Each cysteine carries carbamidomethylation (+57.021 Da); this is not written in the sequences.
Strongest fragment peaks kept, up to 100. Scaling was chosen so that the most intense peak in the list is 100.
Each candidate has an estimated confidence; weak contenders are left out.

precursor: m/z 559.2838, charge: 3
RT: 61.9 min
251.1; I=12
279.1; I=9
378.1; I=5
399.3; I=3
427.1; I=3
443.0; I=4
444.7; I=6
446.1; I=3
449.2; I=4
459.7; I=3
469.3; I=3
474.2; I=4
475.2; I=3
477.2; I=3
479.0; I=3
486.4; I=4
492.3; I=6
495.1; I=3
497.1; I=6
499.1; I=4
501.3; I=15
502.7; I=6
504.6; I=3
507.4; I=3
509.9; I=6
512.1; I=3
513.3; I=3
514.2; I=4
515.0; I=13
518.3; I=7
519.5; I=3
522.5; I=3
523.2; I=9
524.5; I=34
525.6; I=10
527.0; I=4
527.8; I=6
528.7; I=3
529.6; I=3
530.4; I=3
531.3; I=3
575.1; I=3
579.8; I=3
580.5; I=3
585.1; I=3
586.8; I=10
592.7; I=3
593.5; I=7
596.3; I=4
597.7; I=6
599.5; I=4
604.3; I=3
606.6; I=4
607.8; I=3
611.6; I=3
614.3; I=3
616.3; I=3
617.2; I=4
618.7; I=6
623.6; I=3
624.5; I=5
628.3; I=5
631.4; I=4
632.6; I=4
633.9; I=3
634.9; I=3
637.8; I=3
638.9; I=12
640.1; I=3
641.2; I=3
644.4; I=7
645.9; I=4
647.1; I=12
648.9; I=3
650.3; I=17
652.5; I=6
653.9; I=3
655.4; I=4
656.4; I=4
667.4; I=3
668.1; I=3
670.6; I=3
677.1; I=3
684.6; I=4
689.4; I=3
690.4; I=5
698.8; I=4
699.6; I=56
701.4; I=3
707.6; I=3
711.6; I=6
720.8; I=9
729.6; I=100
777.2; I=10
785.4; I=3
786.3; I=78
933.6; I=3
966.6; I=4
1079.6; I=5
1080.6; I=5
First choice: DYVNPKTDKPAPMIS (almost certain)
Modified residues: none
Chemical formula: C74H118N18O24S
Theoretical neutral mass: 1674.8287 Da
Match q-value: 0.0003
Source protein: Ribonucleoside-diphosphate reductase large chain (cdc22, P36602)
Residues: 103-117
Taxon: Schizosaccharomyces pombe
Assigned peaks:
* 518.3 = y(5)
* 650.3 = y(12)^2
* 699.6 = y(13)^2
* 279.1 = b(2)
* 378.1 = b(3)
* 492.3 = b(4)
* 729.6 = b(13)^2
* 786.3 = b(14)^2
* 524.5 = b(14)^3
* 251.1 = a(2)
* 720.8 = b(13)-18^2 or b(13)-17^2

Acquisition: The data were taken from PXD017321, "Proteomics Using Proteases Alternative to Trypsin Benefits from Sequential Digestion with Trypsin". Organism(s): Schizosaccharomyces pombe OY26. Conditions of this sample: strain: oy26; material: whole cell lysate; extract: in-gel digest with AspN. enzyme=Asp-N. Acquisition details: instrument LTQ Orbitrap Elite, fragmentation CID. MS2 resolution: low (0.5 m/z tolerance).